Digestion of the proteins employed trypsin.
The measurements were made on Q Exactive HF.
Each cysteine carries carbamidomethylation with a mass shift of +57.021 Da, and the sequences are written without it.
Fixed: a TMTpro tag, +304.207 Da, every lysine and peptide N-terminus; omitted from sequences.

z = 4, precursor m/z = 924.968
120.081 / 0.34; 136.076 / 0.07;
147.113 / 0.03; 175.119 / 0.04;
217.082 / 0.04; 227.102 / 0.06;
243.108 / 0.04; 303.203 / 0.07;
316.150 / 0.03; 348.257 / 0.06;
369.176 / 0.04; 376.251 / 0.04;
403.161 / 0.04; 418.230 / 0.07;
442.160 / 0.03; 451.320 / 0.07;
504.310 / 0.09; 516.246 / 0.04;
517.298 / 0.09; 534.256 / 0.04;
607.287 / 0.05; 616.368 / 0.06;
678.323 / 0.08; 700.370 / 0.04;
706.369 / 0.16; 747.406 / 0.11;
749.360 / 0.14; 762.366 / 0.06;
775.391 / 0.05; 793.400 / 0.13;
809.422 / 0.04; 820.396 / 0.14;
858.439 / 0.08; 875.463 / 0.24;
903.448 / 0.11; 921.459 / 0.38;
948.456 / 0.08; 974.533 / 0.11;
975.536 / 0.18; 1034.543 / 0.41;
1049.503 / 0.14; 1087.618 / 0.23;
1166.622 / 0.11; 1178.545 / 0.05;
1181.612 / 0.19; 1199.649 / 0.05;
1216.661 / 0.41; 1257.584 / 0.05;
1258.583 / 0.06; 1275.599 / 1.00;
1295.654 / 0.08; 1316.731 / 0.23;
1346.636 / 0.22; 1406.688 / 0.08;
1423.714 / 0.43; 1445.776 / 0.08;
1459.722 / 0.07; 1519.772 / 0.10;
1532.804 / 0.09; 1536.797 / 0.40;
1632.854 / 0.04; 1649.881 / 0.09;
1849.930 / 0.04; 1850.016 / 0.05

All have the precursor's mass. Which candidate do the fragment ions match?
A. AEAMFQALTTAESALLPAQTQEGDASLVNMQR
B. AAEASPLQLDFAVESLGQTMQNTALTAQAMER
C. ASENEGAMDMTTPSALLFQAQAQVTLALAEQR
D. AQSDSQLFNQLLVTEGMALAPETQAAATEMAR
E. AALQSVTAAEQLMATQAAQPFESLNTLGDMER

D, sequence AQSDSQLFNQLLVTEGMALAPETQAAATEMAR.

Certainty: secure
Fragment matches:
* 175.119 = y(1) +R
* 607.287 = y(5)
* 678.323 = y(6) +A
* 749.360 = y(7) +A
* 820.396 = y(8) +A
* 948.456 = y(9) +Q
* 1049.503 = y(10) +T
* 1178.545 = y(11) +E
* 1275.599 = y(12) +P
* 1346.636 = y(13) +A
* 1459.722 = y(14) +L
* 376.251 = b(1) +A
* 504.310 = b(2) +Q
* 706.369 = b(4) +SD
* 793.400 = b(5) +S
* 921.459 = b(6) +Q
* 1034.543 = b(7) +L
* 1181.612 = b(8) +F
* 1295.654 = b(9) +N
* 1423.714 = b(10) +Q
* 1536.797 = b(11) +L
* 1649.881 = b(12) +L
* 516.246 = y(10)-18^2
* 1257.584 = y(12)-18
* 1258.583 = y(12)-17
* 775.391 = b(5)-18
* 903.448 = b(6)-18
* 1406.688 = b(10)-17
* 1519.772 = b(11)-17
* 1632.854 = b(12)-17
* 348.257 = a(1)
* 227.102 = int(PE)
* 243.108 = int(NQ)
* 120.081 = imm. F